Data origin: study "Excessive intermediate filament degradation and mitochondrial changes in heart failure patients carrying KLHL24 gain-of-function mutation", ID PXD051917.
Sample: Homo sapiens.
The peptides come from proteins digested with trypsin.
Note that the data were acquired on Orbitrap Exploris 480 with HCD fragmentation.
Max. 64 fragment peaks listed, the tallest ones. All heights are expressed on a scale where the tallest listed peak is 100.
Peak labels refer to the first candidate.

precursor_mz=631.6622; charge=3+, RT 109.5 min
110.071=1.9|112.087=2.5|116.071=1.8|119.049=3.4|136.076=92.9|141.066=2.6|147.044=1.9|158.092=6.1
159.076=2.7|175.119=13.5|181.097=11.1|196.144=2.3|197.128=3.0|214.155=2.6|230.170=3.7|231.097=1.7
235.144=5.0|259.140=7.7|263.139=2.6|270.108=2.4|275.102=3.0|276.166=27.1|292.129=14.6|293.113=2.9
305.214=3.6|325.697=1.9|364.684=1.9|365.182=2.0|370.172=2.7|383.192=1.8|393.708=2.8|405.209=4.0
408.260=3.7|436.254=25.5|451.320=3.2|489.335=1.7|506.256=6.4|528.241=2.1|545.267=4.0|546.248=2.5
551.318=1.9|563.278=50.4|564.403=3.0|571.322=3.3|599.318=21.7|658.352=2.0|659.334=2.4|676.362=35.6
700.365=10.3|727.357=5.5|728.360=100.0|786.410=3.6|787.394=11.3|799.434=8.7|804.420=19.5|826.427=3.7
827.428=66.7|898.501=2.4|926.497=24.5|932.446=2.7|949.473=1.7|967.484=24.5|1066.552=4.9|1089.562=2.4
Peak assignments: immonium R-NH3 at 112.09 | immonium Y at 136.08 | internal GT-H2O at 141.07 | y1-NH3+ at 158.09 | internal GT at 159.08 | y1+ at 175.12 | internal TE at 231.10 | internal VY-CO at 235.14 | y2-NH3+ at 259.14 | internal VY at 263.14 | internal YE-H2O at 275.10 | y2+ at 276.17 | internal YQ at 292.13 | internal YE at 293.11 | tag ion at 305.21 | y7-H2O++ at 393.71 | y3+ at 405.21 | a1+ at 408.26 | b1+ at 436.25 | y4+ at 506.26 | y5-H2O+ at 545.27 | y5-NH3+ at 546.25 | y5+ at 563.28 | a2+ at 571.32 | b2+ at 599.32 | y6-H2O+ at 658.35 | y6-NH3+ at 659.33 | y6+ at 676.36 | a3+ at 700.37 | b3+ at 728.36 | y7-H2O+ at 786.41 | y7-NH3+ at 787.39 | a4+ at 799.43 | y7+ at 804.42 | b4+ at 827.43 | a5+ at 898.50 | b5+ at 926.50 | y8-H2O+ at 949.47 | y8+ at 967.48 | y9+ at 1066.55 | b6+ at 1089.56
Rank 1: [+304.2071]-MYEVVYQIGTETR
Confidence in the match: near certain
Modifications: a TMTpro tag on the N-terminus
Chemical formula: C78[13C]7H134N18[15N]2O26S
Calculated monoisotopic mass: 1891.9674 Da
Cleavages seen: 12 of 12
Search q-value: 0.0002
From protein: Prenylcysteine oxidase 1 (PCYOX1, Q9UHG3)
Protein's organism: Homo sapiens
Neutral mass: 1891.965 Da